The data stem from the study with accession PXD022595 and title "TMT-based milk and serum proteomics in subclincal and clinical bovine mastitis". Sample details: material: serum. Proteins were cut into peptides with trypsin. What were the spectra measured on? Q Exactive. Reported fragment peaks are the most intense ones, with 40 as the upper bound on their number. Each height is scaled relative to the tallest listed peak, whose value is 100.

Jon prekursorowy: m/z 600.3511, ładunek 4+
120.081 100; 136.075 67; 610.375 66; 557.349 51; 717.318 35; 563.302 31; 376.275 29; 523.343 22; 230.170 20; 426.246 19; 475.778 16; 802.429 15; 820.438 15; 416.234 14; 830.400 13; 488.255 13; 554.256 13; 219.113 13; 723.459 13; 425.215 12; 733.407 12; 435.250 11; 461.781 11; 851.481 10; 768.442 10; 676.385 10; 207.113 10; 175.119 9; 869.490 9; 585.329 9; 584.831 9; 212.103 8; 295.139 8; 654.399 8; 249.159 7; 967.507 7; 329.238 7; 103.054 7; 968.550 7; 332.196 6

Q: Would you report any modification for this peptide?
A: Affirmative: a TMT 6/10/11-plex tag on the N-terminus and a TMT 6/10/11-plex tag on K17.

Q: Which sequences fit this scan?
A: [TMT6plex]-VLDPNTVFALVNYISFK[TMT6plex] 0.99

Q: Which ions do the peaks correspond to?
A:
immonium F 120.081
immonium Y 136.075
int PN 212.103
int FA 219.113
intact tag 230.170
b1+ 329.238
int FAL 332.196
y1+ 376.275
y5-NH3++ 435.250
y2+ 523.343
b3+ 557.349
y3+ 610.375
b4+ 654.399
y4+ 723.459
b5+ 768.442
b6-H2O+ 851.481
b6+ 869.490
b7+ 968.550
Looks chimeric with: [TMT6plex]-DAFLGSFLYEYSR (3+, m/z 599.64): y1+ 175.119, b2+ 416.234, y3+ 425.215, y4+ 554.256, b3+ 563.302, b4+ 676.385, y5+ 717.318, b5+ 733.407, b6+ 820.438, y6+ 830.400, b7+ 967.507